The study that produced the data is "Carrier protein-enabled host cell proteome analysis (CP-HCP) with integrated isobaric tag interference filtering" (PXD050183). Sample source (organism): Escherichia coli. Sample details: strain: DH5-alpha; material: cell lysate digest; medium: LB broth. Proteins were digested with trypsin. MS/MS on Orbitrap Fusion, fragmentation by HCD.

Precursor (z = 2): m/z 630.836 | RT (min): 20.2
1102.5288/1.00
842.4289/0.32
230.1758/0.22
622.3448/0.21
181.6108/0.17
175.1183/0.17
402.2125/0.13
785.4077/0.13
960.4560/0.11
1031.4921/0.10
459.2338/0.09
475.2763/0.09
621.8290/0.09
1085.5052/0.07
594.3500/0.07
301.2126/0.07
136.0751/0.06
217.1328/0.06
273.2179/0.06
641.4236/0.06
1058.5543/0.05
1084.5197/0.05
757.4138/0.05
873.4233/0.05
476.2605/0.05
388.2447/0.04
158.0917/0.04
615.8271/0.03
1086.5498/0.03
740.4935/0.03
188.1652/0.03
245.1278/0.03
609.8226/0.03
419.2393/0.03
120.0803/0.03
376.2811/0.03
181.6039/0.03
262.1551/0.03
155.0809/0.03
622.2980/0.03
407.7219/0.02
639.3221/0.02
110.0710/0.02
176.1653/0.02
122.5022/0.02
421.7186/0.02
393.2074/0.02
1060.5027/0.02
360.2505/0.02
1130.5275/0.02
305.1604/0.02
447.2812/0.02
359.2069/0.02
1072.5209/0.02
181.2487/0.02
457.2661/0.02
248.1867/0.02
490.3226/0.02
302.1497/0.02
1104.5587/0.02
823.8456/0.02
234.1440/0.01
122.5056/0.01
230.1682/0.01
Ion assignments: {"175.12": "y1", "419.24": "y3", "476.26": "y4", "639.32": "y5", "873.42": "y7", "960.46": "y8", "301.21": "b1", "388.24": "b2", "475.28": "b3", "622.34": "b4", "785.41": "b5", "842.43": "b6", "1086.55": "b8", "158.09": "y1-NH3", "305.16": "y2-NH3", "402.21": "y3-NH3", "459.23": "y4-NH3", "622.30": "y5-NH3", "457.27": "b3-H2O", "360.25": "a2", "447.28": "a3", "594.35": "a4", "757.41": "a5", "1058.55": "a8", "621.83": "parent-H2O++", "155.08": "internal GP", "217.13": "internal PF-CO", "245.13": "internal PF", "302.15": "internal GPF", "120.08": "imm. F", "136.08": "imm. Y"}
Hits:
- [TMT6plex]-ASSFYGPFR (prob. 99%)
Explained intensity: 49%; Bond coverage: 7 of 8; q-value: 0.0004; From protein: Delta-aminolevulinic acid dehydratase (hemB, P0ACB2); Taxon: Escherichia coli; Observed mass: 1259.657 Da; Peptide ends: one end was not made by the enzyme; Residues the ladder does not order: P7-F8